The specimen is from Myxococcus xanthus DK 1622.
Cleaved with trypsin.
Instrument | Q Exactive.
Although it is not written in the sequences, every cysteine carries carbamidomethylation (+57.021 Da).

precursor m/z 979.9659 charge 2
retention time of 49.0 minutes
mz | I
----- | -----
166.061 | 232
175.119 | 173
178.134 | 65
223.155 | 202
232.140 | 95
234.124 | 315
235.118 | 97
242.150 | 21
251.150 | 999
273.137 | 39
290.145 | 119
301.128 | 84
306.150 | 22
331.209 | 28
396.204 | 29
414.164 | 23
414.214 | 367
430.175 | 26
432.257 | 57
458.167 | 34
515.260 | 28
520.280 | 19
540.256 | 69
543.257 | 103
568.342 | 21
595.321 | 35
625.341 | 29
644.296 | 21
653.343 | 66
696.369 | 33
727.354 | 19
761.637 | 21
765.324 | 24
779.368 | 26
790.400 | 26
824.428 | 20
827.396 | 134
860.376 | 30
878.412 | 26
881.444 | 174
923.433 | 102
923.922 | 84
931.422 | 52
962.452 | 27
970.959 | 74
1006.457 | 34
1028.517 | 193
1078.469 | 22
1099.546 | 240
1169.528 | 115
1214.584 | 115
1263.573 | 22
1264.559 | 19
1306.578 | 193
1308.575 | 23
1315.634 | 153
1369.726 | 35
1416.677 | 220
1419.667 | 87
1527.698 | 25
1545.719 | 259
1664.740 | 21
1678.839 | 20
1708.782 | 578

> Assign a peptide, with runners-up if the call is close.
LHYETTDAFGQTYTVGR
Probability: 0.99

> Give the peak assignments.
175.119 (y1) | 232.140 (y2) | 331.209 (y3) | 432.257 (y4) | 595.321 (y5) | 696.369 (y6) | 824.428 (y7) | 881.444 (y8) | 1028.517 (y9) | 1099.546 (y10) | 1214.584 (y11) | 1315.634 (y12) | 1416.677 (y13) | 1545.719 (y14) | 1708.782 (y15) | 923.433 (y16++) | 251.150 (b2) | 414.214 (b3) | 543.257 (b4) | 644.296 (b5) | 860.376 (b7) | 931.422 (b8) | 1263.573 (b11) | 396.204 (b3-H2O) | 223.155 (a2) | 515.260 (a4) | 970.959 (parent-H2O++) | 273.137 (int HY-CO) | 301.128 (int HY) | 430.175 (int HYE)

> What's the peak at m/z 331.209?
The signal at m/z 331.209 is annotated y3: the last 3 residues (VGR), charge 1+.